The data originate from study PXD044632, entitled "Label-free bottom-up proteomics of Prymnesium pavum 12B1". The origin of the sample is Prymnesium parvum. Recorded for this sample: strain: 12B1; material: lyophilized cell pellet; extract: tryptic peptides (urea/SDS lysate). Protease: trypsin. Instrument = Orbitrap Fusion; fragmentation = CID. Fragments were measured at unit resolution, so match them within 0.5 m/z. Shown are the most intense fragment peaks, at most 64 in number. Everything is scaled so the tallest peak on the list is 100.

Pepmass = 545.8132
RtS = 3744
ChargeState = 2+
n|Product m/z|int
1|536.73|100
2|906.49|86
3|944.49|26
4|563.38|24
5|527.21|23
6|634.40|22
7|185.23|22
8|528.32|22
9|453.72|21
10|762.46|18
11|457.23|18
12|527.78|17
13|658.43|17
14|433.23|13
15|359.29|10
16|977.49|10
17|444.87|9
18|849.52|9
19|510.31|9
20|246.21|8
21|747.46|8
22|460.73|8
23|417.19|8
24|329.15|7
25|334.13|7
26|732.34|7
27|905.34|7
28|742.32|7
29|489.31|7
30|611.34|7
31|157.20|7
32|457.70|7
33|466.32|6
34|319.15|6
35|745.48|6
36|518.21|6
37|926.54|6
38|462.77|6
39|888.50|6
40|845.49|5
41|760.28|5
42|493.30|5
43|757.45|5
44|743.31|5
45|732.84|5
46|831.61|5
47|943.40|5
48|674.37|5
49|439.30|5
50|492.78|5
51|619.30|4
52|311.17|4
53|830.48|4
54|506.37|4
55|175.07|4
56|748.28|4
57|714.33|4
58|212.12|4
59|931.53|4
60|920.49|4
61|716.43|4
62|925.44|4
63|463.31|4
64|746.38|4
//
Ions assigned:
246.21 y2
359.29 y3
506.37 y4
563.38 y5
634.40 y6
762.46 y7
849.52 y8
906.49 y9
453.72 y9++
977.49 y10
185.23 b2
329.15 b4
457.23 b5
528.32 b6
732.34 b8
845.49 b9
944.49 b10
745.48 y7-NH3
888.50 y9-H2O
444.87 y9-H2O++
311.17 b4-H2O
439.30 b5-H2O
510.31 b6-H2O
714.33 b8-H2O
926.54 b10-H2O
157.20 a2
536.73 precursor-H2O++
746.38 y7-NH3 isotope
Interpretation: LAGSQAGFLVK 99%
Molecular formula: C50H83N13O14
Calculated mass: 1089.6182 Da
Error: -5.9 ppm
Backbone bonds with an ion: 10 of 10
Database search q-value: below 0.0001
Source protein: Ubiquitin-like domain-containing protein (AB1Y20_005040, A0AB34J318)
Protein positions: 115-125
Stretches of unproven order: none